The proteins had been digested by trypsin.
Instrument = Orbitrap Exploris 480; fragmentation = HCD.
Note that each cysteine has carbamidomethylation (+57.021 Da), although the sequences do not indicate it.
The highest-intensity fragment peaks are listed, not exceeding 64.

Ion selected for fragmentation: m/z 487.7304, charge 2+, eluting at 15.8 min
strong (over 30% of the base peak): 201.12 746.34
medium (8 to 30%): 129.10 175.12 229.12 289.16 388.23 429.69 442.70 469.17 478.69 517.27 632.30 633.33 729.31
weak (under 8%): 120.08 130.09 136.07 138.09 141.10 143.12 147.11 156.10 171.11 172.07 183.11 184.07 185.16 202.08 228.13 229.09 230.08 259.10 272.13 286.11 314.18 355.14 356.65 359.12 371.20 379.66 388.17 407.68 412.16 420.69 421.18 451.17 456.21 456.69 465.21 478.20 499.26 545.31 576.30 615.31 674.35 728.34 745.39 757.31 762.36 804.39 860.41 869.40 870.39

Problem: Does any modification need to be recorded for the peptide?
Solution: Negative.

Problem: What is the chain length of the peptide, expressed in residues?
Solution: It has 8 residues.

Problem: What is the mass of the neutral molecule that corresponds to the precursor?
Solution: With 1.00728 as the proton mass, (m/z − 1.00728) × 2 = 973.446 Da.

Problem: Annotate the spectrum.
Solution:
y1: 175.12
a2: 201.12
internal ND-CO: 202.08
internal LN: 228.13
b2: 229.12
internal ND: 230.08
y2-NH3: 272.13
y2: 289.16
internal NDE: 359.12
y3-NH3: 371.20
y3: 388.23
y4-H2O: 499.26
y4: 517.27
y5: 632.30
y6-NH3: 729.31
y6: 746.34

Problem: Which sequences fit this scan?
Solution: DLNDEVNR
Estimated confidence: 99%
Also possible: nothing close

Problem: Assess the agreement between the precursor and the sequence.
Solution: The m/z should be 487.7305 in theory, so the error is -0.2 ppm.

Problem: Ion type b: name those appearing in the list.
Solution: b2.

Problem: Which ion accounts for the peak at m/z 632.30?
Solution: m/z 632.30 is due to y5, that is, the last 5 residues (DEVNR), charge 1+.